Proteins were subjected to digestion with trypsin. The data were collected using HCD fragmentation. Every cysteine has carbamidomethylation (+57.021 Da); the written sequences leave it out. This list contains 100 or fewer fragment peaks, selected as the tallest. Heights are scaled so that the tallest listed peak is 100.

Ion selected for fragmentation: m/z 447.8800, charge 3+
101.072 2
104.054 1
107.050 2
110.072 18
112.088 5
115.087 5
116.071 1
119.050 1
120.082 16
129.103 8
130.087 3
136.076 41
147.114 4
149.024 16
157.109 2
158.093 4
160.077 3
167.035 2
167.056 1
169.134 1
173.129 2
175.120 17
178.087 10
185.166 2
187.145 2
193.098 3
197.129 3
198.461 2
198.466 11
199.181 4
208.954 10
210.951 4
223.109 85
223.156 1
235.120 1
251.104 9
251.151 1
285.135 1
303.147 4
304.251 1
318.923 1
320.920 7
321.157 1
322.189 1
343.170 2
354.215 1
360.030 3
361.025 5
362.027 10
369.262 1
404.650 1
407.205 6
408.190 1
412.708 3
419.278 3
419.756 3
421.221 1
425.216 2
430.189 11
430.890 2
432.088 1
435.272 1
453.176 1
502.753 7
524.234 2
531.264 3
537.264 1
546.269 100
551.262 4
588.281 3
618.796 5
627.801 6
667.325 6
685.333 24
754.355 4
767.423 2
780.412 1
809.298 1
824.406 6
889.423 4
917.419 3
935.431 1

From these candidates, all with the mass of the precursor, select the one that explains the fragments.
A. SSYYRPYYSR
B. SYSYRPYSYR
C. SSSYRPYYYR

The answer is B. Count the b and y ions that match: 10 for A, 12 for B and 2 for C.

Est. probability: 0.99
Fragment matches: 175.12 [y1 +R], 425.22 [y3 +SY], 588.28 [y4 +Y], 685.33 [y5 +P], 343.17 [y5++], 421.22 [y6++ +R], 502.75 [y7++ +Y], 546.27 [y8++ +S], 627.80 [y9++ +Y], 251.10 [b2 +SY], 754.36 [b6], 917.42 [b7 +Y], 157.11 [y1-H2O], 158.09 [y1-NH3], 321.16 [y2-NH3], 407.21 [y3-H2O], 408.19 [y3-NH3], 667.33 [y5-H2O], 824.41 [y6-NH3], 412.71 [y6-NH3++], 537.26 [y8-H2O++], 618.80 [y9-H2O++], 223.11 [a2], 889.42 [a7], 112.09 [R-NH3 immonium], 136.08 [Y immonium]